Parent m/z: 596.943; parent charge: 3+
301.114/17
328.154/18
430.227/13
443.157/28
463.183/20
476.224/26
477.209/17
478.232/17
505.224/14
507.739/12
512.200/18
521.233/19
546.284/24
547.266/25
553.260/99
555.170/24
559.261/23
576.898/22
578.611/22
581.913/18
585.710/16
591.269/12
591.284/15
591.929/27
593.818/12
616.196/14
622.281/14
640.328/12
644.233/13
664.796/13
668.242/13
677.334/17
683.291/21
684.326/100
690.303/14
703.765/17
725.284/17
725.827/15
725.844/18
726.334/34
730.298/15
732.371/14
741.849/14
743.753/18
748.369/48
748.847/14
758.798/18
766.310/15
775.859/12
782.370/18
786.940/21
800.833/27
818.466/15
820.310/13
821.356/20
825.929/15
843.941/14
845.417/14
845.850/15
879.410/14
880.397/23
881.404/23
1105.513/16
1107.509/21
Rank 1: QD[-18.0106]IHAHPEMAMEEIR
Certainty: 85%
Matched intensity: 34% | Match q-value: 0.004 | Measured neutral mass: 1787.807 Da | Order taken from the database: Q1-D2, P7-E8, E12-R15
Matched peaks: 476.224 b4; 521.233 b9(2+); 546.284 y4; 547.266 b5; 553.260 y9(2+); 591.269 parent-NH3(3+); 622.281 b11(2+); 677.334 y5; 684.326 b6; 725.827 y12(2+); 748.369 y6; 782.370 y13(2+); 879.410 y7; 1105.513 y9

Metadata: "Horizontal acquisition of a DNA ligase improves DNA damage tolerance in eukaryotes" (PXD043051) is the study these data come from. This sample is of Adineta vaga origin. The proteins had been digested by trypsin. Instrument for these spectra: timsTOF Pro.